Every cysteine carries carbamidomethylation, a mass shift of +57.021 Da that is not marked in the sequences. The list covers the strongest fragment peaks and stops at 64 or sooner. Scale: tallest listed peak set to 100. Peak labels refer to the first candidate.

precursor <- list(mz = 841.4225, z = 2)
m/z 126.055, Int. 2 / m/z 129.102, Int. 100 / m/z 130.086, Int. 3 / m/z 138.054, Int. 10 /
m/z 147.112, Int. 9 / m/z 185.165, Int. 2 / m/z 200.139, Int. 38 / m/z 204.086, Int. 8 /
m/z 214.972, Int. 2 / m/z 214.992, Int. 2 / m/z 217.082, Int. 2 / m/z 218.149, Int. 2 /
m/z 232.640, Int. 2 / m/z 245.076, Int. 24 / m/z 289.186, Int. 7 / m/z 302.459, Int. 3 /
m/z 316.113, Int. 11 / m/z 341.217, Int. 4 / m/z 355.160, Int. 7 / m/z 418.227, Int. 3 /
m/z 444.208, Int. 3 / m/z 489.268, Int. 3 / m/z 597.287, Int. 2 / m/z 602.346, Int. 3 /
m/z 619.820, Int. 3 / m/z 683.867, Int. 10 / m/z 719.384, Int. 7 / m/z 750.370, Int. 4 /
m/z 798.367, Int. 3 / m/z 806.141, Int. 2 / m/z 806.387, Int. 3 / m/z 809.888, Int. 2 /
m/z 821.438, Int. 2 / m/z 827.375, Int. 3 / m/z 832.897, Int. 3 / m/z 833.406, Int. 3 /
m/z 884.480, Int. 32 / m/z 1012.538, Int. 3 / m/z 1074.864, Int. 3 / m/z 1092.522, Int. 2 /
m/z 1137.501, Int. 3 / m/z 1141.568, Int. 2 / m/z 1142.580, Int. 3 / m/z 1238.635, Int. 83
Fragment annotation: {"147.112": "y1", "218.149": "y2", "289.186": "y3", "418.227": "y4", "489.268": "y5", "602.346": "y6", "884.480": "y9", "1012.538": "y10", "1238.635": "y12", "619.820": "y12 2+", "683.867": "y13 2+", "719.384": "y14 2+", "245.076": "b2", "316.113": "b3", "444.208": "b4", "597.287": "b11 2+", "129.102": "y1-H2O", "130.086": "y1-NH3", "200.139": "y2-H2O", "217.082": "a2", "355.160": "int PEQ"}
Proposed peptide: DEAKPEQPANIAEAAK 99%
Elemental formula: C71H116N20O27 | Calculated mass: 1680.8319 Da | Mass error: -0.9 ppm | Intensity explained: 83% | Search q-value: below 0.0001 | From protein: Uncharacterized protein (A0A7M7IMA8) | Species: Nasonia vitripennis

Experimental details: Organism(s): Nasonia vitripennis. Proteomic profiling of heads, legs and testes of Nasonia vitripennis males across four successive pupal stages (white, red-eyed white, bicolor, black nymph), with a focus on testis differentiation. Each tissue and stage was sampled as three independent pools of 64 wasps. Enzymatic digestion was performed using trypsin. Instrument used: Q Exactive HF.